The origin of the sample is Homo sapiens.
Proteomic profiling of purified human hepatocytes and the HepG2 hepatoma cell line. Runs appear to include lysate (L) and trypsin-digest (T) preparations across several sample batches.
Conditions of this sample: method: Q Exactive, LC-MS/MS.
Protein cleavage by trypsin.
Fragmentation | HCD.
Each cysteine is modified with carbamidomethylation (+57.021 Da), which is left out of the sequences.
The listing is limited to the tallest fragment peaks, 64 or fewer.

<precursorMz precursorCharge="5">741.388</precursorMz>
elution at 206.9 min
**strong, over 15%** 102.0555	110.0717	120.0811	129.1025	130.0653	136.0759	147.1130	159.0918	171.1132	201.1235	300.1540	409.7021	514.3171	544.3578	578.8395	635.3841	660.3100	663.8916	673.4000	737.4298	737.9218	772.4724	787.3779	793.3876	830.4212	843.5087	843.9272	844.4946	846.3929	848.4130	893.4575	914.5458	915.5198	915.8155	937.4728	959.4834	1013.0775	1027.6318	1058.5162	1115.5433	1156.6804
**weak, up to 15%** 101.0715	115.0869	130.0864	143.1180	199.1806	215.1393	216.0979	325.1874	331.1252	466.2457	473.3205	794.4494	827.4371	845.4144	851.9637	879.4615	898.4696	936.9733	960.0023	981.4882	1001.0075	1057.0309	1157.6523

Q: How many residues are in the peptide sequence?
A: Its length is 33 residues.

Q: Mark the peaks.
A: 120.0811 (immonium F); 663.8916 (y13 2+); 846.3929 (b7); 673.4000 (y6); 914.5458 (y9); 843.5087 (y8); 893.4575 (b15 2+); 159.0918 (immonium W); 129.1025 (y1-H2O); 772.4724 (y7); 959.4834 (b8); 1058.5162 (b18 2+); 544.3578 (y5); 578.8395 (y11 2+); 1115.5433 (b19 2+); 737.4298 (y14 2+); 787.3779 (b13 2+); 660.3100 (b6); 1027.6318 (y10); 843.9272 (b14 2+); 147.1130 (y1); 937.4728 (b16 2+ isotope); 102.0555 (immonium E); 201.1235 (internal-LS); 514.3171 (y10 2+); 300.1540 (internal-GLE); 171.1132 (internal-GL); 1156.6804 (y11); 635.3841 (y12 2+); 143.1180 (internal-GL-CO); 794.4494 (y15 2+); 851.9637 (y16 2+); 936.9733 (b16 2+); 115.0869 (a2); 1001.0075 (b17 2+); 130.0864 (y1-NH3); 331.1252 (internal-SEN); 473.3205 (y4); 216.0979 (internal-SQ); 101.0715 (immonium Q)

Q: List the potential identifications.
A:
#1 AAMRETWLSENQRLVSQDNFGLELAAVEAAVRK (near certain)

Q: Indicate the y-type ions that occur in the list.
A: y1, y4, y5, y6, y7, y8, y9, y10, y11, y12, y13, y14, y15 and y16.

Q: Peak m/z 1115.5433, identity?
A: Ion: b19 2+. m/z: 1115.5433. Corresponds to the first 19 residues (AAMRETWLSENQRLVSQDN), charge 2+.